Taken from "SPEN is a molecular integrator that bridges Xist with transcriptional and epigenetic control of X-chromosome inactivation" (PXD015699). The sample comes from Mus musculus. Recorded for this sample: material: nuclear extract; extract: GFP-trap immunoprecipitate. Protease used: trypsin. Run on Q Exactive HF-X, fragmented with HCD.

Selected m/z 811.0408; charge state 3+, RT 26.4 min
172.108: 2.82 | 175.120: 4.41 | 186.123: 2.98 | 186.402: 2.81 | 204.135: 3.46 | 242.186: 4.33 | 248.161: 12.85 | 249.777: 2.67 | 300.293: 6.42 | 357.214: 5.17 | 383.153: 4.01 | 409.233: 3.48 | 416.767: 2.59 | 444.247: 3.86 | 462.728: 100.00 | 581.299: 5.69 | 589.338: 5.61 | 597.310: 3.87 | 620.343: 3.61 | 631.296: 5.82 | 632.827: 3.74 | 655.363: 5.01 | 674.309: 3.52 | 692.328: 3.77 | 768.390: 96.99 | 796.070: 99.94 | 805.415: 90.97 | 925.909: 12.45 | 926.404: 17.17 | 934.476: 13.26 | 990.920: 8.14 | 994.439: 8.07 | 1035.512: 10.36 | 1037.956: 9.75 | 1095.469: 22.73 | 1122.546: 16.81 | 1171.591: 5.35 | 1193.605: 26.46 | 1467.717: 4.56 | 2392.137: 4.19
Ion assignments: 242.186 -> b2 | 248.161 -> y2 | 357.214 -> b3 | 444.247 -> b4 | 925.909 -> y15^2 | 926.404 -> y15^2 13C | 990.920 -> b17-NH3^2 | 994.439 -> y16^2 | 1037.956 -> y17^2 | 1095.469 -> y18^2
Proposed peptide: LKDSHWEENRNENSGNSWTK (90%)
Modifications: none
Elemental formula: C102H151N33O37
Calculated mass: 2430.0949 Da
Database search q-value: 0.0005
From protein: MKIAA3013 protein (Scaf11, Q6ZPE9)
Location: 1094-1113
Taxon: Mus musculus
Measured neutral mass: 2430.101 Da
Order taken from the database: L1-K2, W6-W18, T19-K20